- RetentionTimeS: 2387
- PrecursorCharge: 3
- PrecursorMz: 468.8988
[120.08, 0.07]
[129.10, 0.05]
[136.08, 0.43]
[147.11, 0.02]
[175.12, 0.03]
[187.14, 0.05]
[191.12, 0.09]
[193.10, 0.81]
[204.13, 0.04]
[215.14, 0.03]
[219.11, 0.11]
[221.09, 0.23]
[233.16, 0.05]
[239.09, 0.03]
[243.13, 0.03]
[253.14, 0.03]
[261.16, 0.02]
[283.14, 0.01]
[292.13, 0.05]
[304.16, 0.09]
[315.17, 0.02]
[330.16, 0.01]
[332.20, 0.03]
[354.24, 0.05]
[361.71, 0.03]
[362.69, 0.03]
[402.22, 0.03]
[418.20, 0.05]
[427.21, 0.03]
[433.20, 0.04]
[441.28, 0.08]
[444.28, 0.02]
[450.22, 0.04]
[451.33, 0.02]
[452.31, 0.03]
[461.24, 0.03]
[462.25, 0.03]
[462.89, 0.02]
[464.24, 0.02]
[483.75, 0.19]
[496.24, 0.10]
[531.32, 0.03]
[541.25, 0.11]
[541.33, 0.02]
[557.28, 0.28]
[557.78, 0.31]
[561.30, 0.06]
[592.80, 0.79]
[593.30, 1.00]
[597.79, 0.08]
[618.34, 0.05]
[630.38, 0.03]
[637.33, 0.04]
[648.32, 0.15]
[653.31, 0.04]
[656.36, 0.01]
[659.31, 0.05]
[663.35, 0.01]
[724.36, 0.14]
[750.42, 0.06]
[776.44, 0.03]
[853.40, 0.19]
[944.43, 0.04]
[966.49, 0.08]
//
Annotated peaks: y1 +R = 175.12; y2 +E = 304.16; y3 +E = 433.20; y4 +K = 561.30; y5 +Y = 724.36; y5^2 = 362.69; y6 +E = 853.40; y6^2 = 427.21; y7 +I = 966.49; y7^2 = 483.75; y8^2 +F = 557.28; y9^2 +A = 592.80; b2 +GY = 221.09; b3 +A = 292.13; y6-H2O^2 = 418.20; a2 = 193.10; precursor-H2O^3 = 462.89; internal AF-CO = 191.12; internal IE-CO = 215.14; internal AF = 219.11; internal FI-CO = 233.16; internal IE = 243.13; internal FI = 261.16; internal AFI = 332.20; internal AFIE = 461.24; immonium F = 120.08; immonium Y = 136.08; y8^2 M+1 = 557.78; y9^2 M+1 = 593.30
Peptide call: GYAFIEYKEER
Confidence: 99%
Modified residues: none
Molecular formula: C65H93N15O20
Theoretical neutral mass: 1403.6721 Da
Precursor error: +1.7 ppm
From protein: U11/U12 small nuclear ribonucleoprotein 35 kDa protein (SNRNP35, Q16560)
Location: 93-103
Species: Homo sapiens
Order not shown by the fragments: G1-Y2

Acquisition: Origin (species): Homo sapiens. The proteins underwent trypsin digestion. Fragmentation type: HCD.